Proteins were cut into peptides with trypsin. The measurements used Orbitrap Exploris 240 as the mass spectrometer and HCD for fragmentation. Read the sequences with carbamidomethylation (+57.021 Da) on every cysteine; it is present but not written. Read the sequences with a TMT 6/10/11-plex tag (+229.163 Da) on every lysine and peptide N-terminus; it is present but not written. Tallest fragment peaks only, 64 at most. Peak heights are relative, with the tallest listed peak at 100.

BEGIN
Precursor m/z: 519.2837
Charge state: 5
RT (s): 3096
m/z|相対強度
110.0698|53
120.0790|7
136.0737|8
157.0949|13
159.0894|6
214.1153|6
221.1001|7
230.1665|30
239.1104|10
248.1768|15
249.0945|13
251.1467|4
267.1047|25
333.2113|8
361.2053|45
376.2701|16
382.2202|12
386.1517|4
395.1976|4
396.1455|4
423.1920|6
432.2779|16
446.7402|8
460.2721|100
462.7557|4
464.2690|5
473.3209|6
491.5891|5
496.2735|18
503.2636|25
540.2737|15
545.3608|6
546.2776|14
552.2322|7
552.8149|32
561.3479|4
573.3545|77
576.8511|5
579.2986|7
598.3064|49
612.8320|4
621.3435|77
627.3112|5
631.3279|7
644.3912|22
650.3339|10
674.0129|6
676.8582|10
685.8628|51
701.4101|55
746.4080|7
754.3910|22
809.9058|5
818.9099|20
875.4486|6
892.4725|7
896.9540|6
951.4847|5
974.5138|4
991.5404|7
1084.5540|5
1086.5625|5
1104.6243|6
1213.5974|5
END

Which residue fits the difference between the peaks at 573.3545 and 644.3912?
The gap comes to 71.0367. The residue that fits is alanine (A), residue mass 71.0371.

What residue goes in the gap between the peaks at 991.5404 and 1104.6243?
The distance between the peaks is 113.0839, which fits the residue mass of leucine or isoleucine (L/I), 113.0841.

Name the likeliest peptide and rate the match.
MVLAGVGVEHEHLVECARK
Match confidence: high, 99%

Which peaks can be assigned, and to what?
376.2701 -> y1 | 382.2202 -> y4^2 | 892.4725 -> y5 | 446.7402 -> y5^2 | 991.5404 -> y6 | 496.2735 -> y6^2 | 1104.6243 -> y7 | 552.8149 -> y7^2 | 621.3435 -> y8^2 | 685.8628 -> y9^2 | 754.3910 -> y10^2 | 503.2636 -> y10^3 | 818.9099 -> y11^2 | 546.2776 -> y11^3 | 579.2986 -> y12^3 | 896.9540 -> y13^2 | 598.3064 -> y13^3 | 631.3279 -> y14^3 | 650.3339 -> y15^3 | 674.0129 -> y16^3 | 361.2053 -> b1 | 460.2721 -> b2 | 573.3545 -> b3 | 644.3912 -> b4 | 701.4101 -> b5 | 746.4080 -> y4-NH3 | 875.4486 -> y5-NH3 | 974.5138 -> y6-NH3 | 612.8320 -> y8-NH3^2 | 676.8582 -> y9-H2O^2 | 809.9058 -> y11-H2O^2 | 333.2113 -> a1 | 432.2779 -> a2 | 545.3608 -> a3 | 157.0949 -> int GV | 214.1153 -> int GVG | 239.1104 -> int EH-CO | 249.0945 -> int EH-H2O | 251.1467 -> int HL | 267.1047 -> int EH | 396.1455 -> int EHE | 423.1920 -> int GVEH | 110.0698 -> H immonium | 230.1665 -> whole tag

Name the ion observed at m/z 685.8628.
m/z 685.8628 is y9^2: the last 9 residues (EHLVECARK), charge 2+.